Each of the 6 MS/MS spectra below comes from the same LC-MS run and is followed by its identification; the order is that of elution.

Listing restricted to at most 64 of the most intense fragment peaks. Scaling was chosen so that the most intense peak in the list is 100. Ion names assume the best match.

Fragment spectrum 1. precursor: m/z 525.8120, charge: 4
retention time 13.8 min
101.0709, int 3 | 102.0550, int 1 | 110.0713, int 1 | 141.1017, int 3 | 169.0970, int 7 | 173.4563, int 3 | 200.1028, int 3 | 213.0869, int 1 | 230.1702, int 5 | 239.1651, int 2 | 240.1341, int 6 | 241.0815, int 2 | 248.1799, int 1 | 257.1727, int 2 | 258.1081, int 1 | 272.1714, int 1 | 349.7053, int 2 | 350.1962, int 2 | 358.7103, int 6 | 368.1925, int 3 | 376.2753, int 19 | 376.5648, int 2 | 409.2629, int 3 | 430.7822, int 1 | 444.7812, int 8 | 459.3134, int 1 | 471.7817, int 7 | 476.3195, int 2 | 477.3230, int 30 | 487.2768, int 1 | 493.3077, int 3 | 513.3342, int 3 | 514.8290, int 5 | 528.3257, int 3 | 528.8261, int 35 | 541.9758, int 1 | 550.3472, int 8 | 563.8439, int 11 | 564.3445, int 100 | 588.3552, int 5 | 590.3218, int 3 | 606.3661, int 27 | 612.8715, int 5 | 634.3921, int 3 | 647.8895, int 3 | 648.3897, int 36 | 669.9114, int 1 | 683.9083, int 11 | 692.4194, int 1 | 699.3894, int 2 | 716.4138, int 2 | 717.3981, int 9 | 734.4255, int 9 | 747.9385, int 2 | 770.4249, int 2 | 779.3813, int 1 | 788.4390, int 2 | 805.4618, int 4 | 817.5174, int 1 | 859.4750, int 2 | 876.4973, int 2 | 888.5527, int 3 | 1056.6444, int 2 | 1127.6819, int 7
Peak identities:
m/z 376.28: y1 +K(tmt)
m/z 477.32: y2 +T
m/z 239.17: y2^2
m/z 606.37: y3 +E
m/z 734.43: y4 +Q
m/z 805.46: y5 +A
m/z 876.50: y6 +A
m/z 487.28: y7^2 +P
m/z 817.52: b3 +(tmt)-K(tmt)TE
m/z 409.26: b3^2
m/z 888.55: b4 +A
m/z 444.78: b4^2
m/z 493.31: b5^2 +P
m/z 1056.64: b6 +A
m/z 528.83: b6^2
m/z 1127.68: b7 +A
m/z 564.34: b7^2
m/z 612.87: b8^2 +P
m/z 648.39: b9^2 +A
m/z 683.91: b10^2 +A
m/z 747.94: b11^2 +Q
m/z 459.31: y2-H2O
m/z 588.36: y3-H2O
m/z 716.41: y4-H2O
m/z 717.40: y4-NH3
m/z 358.71: y4-H2O^2
m/z 788.44: y5-NH3
m/z 859.48: y6-NH3
m/z 141.10: internal-AP-CO
m/z 169.10: internal-AP
m/z 200.10: internal-AQ
m/z 240.13: internal-APA
m/z 258.11: internal-QE
m/z 368.19: internal-PAAQ
m/z 101.07: imm. Q
m/z 102.06: imm. E
m/z 230.17: whole tag
Top hit: (tmt)-K(tmt)TEAPAAPAAQETK(tmt)
Assignment confidence: 99%
Mass error: -0.3 ppm | From protein: Brain acid soluble protein 1 (BASP1, P80723)

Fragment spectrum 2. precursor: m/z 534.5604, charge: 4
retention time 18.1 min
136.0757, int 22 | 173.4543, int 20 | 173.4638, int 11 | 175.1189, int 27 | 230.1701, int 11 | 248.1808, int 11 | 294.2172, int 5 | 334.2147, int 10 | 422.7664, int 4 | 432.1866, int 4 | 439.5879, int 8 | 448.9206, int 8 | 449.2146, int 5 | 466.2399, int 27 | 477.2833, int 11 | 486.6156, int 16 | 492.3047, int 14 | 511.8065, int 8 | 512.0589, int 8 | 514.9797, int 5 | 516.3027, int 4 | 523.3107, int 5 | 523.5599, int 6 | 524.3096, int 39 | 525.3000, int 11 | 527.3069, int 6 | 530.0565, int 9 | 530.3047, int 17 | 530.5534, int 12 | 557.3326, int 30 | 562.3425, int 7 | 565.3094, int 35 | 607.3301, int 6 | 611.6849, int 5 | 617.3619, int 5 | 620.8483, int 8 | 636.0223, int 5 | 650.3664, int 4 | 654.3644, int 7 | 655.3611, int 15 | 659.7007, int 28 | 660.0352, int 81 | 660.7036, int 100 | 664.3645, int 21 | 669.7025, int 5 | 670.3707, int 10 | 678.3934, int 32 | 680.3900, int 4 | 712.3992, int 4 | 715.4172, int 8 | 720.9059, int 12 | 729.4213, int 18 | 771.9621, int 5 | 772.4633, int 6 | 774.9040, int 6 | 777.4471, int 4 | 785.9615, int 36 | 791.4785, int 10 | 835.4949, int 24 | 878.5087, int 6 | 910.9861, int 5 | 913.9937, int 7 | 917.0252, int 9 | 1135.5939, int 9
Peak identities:
m/z 175.12: y1 +R
m/z 466.24: y3 +YQ
m/z 565.31: y4 +V
m/z 678.39: y5 +L
m/z 791.48: y6 +L
m/z 878.51: y7 +S
m/z 1135.59: y9 +PC(cam)
m/z 774.90: y12^2 +QER
m/z 294.22: b1^2 +(tmt)-K(tmt)
m/z 422.77: b3^2 +QE
m/z 334.21: b4^3 +R
m/z 448.92: b7^3 +PC(cam)S
m/z 729.42: b8^2 +L
m/z 486.62: b8^3
m/z 785.96: b9^2 +L
m/z 524.31: b9^3
m/z 835.49: b10^2 +V
m/z 557.33: b10^3
m/z 917.03: b11^2 +Y
m/z 611.68: b11^3
m/z 449.21: y3-NH3
m/z 492.30: b4-NH3^2
m/z 620.85: b6-NH3^2
m/z 664.36: b7-NH3^2
m/z 720.91: b8-NH3^2
m/z 777.45: b9-NH3^2
m/z 530.06: p-H2O^4
m/z 530.30: p-NH3^4
m/z 136.08: imm. Y
m/z 230.17: whole tag
m/z 530.55: p-NH3^4 13C
Top hit: (tmt)-K(tmt)QERPC(cam)SLLVYQR
Assignment confidence: 99%
Mass error: +1.8 ppm | From protein: Calicin (CCIN, Q13939)

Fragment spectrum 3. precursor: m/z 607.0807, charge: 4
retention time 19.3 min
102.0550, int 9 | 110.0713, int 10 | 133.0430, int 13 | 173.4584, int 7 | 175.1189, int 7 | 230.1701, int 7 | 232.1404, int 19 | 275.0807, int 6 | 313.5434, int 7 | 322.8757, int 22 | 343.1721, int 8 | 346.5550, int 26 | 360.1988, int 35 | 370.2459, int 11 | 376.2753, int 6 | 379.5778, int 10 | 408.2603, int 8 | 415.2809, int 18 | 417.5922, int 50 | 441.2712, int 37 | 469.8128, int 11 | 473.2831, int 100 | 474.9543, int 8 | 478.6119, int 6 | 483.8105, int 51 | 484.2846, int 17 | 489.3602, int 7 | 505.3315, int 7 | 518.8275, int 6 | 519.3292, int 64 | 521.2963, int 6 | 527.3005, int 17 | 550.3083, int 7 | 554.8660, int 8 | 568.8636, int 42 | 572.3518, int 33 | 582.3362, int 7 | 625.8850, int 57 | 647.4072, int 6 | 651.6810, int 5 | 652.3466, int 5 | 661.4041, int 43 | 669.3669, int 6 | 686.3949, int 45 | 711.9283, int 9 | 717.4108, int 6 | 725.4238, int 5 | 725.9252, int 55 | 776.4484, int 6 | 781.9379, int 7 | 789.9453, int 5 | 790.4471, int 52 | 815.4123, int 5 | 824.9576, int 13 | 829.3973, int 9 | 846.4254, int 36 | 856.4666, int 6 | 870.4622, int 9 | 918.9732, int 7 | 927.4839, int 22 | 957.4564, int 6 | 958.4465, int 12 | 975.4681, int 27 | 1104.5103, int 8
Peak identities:
m/z 175.12: y1 +R
m/z 232.14: y2 +G
m/z 360.20: y3 +Q
m/z 473.28: y4 +L
m/z 572.35: y5 +V
m/z 686.39: y6 +N
m/z 846.43: y7 +C(cam)
m/z 975.47: y8 +E
m/z 1104.51: y9 +E
m/z 415.28: b3^2 +(tmt)-EK(tmt)L
m/z 483.81: b4^2 +H
m/z 322.88: b4^3
m/z 519.33: b5^2 +A
m/z 346.56: b5^3
m/z 568.86: b6^2 +V
m/z 379.58: b6^3
m/z 625.89: b7^2 +N
m/z 417.59: b7^3
m/z 661.40: b8^2 +A
m/z 441.27: b8^3
m/z 725.93: b9^2 +E
m/z 484.28: b9^3
m/z 790.45: b10^2 +E
m/z 527.30: b10^3
m/z 870.46: b11^2 +C(cam)
m/z 927.48: b12^2 +N
m/z 651.68: b13^3 +V
m/z 343.17: y3-NH3
m/z 669.37: y6-NH3
m/z 829.40: y7-NH3
m/z 957.46: y8-H2O
m/z 958.45: y8-NH3
m/z 717.41: b9-NH3^2
m/z 781.94: b10-NH3^2
m/z 918.97: b12-NH3^2
m/z 275.08: internal-C(cam)N
m/z 102.06: imm. E
m/z 110.07: imm. H
m/z 133.04: imm. C(cam)
m/z 230.17: whole tag
Top hit: (tmt)-EK(tmt)LHAVNAEEC(cam)NVLQGR
Assignment confidence: 99%
Mass error: -0.5 ppm | From protein: Enoyl-CoA delta isomerase 2 (ECI2, O75521)

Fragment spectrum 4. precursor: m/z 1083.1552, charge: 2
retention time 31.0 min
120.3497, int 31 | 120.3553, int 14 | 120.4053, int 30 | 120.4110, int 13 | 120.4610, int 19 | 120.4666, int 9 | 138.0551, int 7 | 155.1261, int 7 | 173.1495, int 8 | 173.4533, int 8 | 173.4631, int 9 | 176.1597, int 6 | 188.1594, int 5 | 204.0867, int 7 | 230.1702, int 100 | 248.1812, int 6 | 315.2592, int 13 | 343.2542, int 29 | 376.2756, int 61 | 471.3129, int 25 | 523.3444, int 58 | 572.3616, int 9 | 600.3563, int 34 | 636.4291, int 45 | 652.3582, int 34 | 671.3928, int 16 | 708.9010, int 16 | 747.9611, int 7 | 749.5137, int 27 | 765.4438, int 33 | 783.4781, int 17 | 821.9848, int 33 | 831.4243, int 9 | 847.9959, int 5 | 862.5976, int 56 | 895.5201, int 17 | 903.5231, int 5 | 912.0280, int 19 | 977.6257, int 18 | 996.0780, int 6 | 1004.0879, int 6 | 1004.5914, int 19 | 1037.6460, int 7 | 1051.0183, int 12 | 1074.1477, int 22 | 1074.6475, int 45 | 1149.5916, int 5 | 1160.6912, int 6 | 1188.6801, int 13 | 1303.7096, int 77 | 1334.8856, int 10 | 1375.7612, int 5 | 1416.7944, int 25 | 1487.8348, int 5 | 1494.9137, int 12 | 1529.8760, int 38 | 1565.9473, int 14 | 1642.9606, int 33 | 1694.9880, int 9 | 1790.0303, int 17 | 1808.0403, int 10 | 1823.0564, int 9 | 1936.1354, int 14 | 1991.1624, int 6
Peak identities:
m/z 376.28: y1 +K(tmt)
m/z 523.34: y2 +F
m/z 636.43: y3 +L
m/z 749.51: y4 +L
m/z 862.60: y5 +I
m/z 977.63: y6 +D
m/z 1334.89: y7 +K(tmt)
m/z 1494.91: y8 +C(cam)
m/z 747.96: y8^2
m/z 1565.95: y9 +A
m/z 783.48: y9^2
m/z 1694.99: y10 +E
m/z 848.00: y10^2
m/z 1823.06: y11 +Q
m/z 912.03: y11^2
m/z 343.25: b1 +(tmt)-L
m/z 471.31: b2 +Q
m/z 600.36: b3 +E
m/z 671.39: b4 +A
m/z 831.42: b5 +C(cam)
m/z 1188.68: b6 +K(tmt)
m/z 1303.71: b7 +D
m/z 652.36: b7^2
m/z 1416.79: b8 +I
m/z 708.90: b8^2
m/z 1529.88: b9 +L
m/z 765.44: b9^2
m/z 1642.96: b10 +L
m/z 821.98: b10^2
m/z 1790.03: b11 +F
m/z 895.52: b11^2
m/z 903.52: y11-NH3^2
m/z 315.26: a1
m/z 572.36: a3
m/z 1160.69: a6
m/z 1074.15: p-H2O^2
m/z 1074.65: p-NH3^2
m/z 230.17: whole tag
Top hit: (tmt)-LQEAC(cam)K(tmt)DILLFK(tmt)
Assignment confidence: 99%
Mass error: +2.8 ppm

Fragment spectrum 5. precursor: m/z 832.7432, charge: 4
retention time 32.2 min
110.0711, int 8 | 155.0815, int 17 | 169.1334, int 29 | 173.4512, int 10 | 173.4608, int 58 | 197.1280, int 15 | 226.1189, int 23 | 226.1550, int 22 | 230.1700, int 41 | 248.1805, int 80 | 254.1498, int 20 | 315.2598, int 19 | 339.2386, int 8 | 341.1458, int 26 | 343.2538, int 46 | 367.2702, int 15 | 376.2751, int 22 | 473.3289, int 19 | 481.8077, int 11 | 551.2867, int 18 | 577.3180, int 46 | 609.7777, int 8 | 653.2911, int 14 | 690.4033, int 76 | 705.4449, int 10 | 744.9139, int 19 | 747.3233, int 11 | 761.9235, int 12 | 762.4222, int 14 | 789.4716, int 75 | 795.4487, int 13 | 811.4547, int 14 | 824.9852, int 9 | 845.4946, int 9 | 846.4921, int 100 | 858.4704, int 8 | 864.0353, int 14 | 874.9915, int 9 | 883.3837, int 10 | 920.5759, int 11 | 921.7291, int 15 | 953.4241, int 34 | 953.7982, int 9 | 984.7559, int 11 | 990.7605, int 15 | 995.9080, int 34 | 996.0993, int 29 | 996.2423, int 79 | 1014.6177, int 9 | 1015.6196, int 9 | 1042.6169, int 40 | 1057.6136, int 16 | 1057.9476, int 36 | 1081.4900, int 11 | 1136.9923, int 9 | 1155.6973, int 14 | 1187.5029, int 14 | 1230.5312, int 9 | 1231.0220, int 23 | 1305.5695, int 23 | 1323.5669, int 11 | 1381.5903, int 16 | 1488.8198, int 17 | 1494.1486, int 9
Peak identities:
m/z 376.28: y1 +K(tmt)
m/z 367.27: y2^2 +K(tmt)
m/z 481.81: y4^2 +ND
m/z 1488.82: y9
m/z 744.91: y9^2
m/z 874.99: y11^2 +FI
m/z 995.91: y21^3
m/z 343.25: b1 +(tmt)-I
m/z 705.44: b9^2
m/z 864.04: b12^2 +AVF
m/z 920.58: b13^2 +I
m/z 996.10: b15-NH3^2
m/z 315.26: a1
m/z 230.17: whole tag
m/z 996.24: y21^3 13C
Top hit: (tmt)-IPAVVVEK(tmt)DAVFIPAGWDNDK(tmt)K(tmt)
Assignment confidence: 90%
Mass error: +0.7 ppm | From protein: Cytoplasmic dynein 1 light intermediate chain 1 (DYNC1LI1, Q9Y6G9)

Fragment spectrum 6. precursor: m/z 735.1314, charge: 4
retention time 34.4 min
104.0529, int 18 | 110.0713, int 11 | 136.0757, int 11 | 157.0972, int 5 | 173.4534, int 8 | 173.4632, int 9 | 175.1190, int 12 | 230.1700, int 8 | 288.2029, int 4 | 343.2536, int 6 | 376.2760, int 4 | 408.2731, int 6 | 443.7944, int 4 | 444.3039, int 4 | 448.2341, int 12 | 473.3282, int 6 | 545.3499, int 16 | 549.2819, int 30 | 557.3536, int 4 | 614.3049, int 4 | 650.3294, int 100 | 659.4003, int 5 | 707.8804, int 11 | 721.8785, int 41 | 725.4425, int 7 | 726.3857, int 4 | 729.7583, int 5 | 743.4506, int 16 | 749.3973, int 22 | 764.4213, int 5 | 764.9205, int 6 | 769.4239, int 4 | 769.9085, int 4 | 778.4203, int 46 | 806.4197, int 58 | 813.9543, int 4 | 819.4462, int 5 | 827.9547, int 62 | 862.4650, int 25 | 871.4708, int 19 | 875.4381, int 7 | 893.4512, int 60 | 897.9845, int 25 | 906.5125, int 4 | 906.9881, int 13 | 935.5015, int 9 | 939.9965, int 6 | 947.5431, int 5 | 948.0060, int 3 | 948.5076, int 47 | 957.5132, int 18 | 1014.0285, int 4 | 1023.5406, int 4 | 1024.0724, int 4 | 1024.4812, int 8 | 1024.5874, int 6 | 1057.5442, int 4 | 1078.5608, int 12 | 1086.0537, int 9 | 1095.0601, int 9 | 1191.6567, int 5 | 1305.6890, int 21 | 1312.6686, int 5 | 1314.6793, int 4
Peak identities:
m/z 175.12: y1 +R
m/z 288.20: y2 +L
m/z 448.23: y3 +C(cam)
m/z 549.28: y4 +T
m/z 650.33: y5 +T
m/z 749.40: y6 +V
m/z 806.42: y7 +G
m/z 893.45: y8 +S
m/z 343.25: b1 +(tmt)-L
m/z 444.30: b2 +T
m/z 545.35: b3 +T
m/z 743.45: b5 +PT
m/z 906.51: b6 +Y
m/z 1078.56: b8 +GD
m/z 1191.66: b9 +L
m/z 1305.69: b10 +N
m/z 721.88: b11^2 +H
m/z 778.42: b12^2 +L
m/z 827.95: b13^2 +V
m/z 871.47: b14^2 +S
m/z 906.99: b15^2 +A
m/z 957.51: b16^2 +T
m/z 1095.06: b19^2 +MSG
m/z 875.44: y8-H2O
m/z 725.44: b5-H2O
m/z 769.91: b12-NH3^2
m/z 819.45: b13-NH3^2
m/z 862.47: b14-H2O^2
m/z 897.98: b15-H2O^2
m/z 948.51: b16-H2O^2
m/z 1014.03: b17-H2O^2
m/z 1057.54: b18-H2O^2
m/z 1086.05: b19-H2O^2
m/z 157.10: internal-GV
m/z 104.05: imm. M
m/z 110.07: imm. H
m/z 136.08: imm. Y
m/z 230.17: whole tag
Top hit: (tmt)-LTTPTYGDLNHLVSATMSGVTTC(cam)LR
Assignment confidence: 99%
Mass error: +0.9 ppm

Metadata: The origin of the sample is Homo sapiens. Digestion: trypsin. Run on Orbitrap Fusion, fragmented with HCD.